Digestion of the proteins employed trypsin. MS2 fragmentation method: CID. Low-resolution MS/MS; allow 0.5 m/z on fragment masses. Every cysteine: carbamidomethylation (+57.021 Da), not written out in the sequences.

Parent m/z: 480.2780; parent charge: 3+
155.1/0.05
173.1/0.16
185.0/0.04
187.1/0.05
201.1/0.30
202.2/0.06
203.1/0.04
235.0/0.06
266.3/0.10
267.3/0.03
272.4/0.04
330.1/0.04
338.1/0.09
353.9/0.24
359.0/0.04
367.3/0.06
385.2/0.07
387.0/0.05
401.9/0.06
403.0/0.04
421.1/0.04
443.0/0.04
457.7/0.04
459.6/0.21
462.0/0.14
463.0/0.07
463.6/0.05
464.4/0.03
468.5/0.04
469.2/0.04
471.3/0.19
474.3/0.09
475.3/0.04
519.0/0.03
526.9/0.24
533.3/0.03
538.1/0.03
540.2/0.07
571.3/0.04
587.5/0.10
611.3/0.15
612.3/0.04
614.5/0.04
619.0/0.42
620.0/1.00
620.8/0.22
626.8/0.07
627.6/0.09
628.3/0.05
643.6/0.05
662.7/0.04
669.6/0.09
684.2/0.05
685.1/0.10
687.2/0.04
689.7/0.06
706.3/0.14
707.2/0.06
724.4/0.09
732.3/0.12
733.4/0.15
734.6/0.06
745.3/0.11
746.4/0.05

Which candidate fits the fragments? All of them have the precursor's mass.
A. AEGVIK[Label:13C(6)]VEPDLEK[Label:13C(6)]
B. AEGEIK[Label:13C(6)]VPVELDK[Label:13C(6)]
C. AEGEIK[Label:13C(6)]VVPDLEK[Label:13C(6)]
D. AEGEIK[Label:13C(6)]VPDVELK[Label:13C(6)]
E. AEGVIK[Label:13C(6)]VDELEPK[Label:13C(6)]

Option D. The b and y ion matches total 4 for A, 11 for B, 11 for C, 13 for D and 5 for E.

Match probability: 0.98
Ion assignments: a2 173.1; b2 201.1; y2 266.3; y6++ 353.9; precursor-H2O+++ 474.3; y9++ 526.9; b11++ 587.5; y11++ 620.0; y6 706.3; y6 M+1 707.2; b7 733.4